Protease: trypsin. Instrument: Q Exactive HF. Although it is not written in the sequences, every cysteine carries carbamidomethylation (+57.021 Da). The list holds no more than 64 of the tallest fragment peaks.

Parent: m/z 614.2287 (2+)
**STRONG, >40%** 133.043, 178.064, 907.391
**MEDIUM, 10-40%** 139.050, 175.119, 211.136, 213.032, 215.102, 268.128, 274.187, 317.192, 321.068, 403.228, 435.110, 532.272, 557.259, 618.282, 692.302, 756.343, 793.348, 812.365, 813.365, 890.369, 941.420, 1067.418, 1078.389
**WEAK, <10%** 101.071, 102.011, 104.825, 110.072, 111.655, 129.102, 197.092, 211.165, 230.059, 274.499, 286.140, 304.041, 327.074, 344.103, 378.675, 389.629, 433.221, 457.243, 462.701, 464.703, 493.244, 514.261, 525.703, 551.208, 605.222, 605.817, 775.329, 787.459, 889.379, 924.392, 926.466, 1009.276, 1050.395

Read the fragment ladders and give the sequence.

Precursor m/z 614.2287, charge 2+, neutral mass 1226.443 Da.

Reading from the C-terminal end, the y series starts at water plus a proton (19.018):
y1 175.119: +156.101 = R
y2 274.187: +99.068 = V
y3 403.228: +129.041 = E
y4 532.272: +129.044 = E
y5 692.302: +160.030 = C(+57.02)
y6 793.348: +101.046 = T
y7 907.391: +114.043 = N
y8 1067.418: +160.027 = C(+57.02)
How far from the last y ion to MH+? 160.03 = C(+57.02)

Here is the b series, read from the N-terminus and starting from a proton (1.007):
b2 321.068: +320.061 = possibly C(+57.02) + C(+57.02)
b3 435.110: +114.042 = N

Matched to CCNTCEEVR, 1226.448 Da calc.

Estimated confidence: 99%
Matched peaks: 133.043 is a1; 175.119 is y1; 274.187 is y2; 321.068 is b2; 403.228 is y3; 435.110 is b3; 514.261 is y4-H2O; 525.703 is y8-NH3²⁺; 532.272 is y4; 605.222 is prec-H2O²⁺; 692.302 is y5; 793.348 is y6; 889.379 is y7-H2O; 890.369 is y7-NH3; 907.391 is y7; 1050.395 is y8-NH3; 1067.418 is y8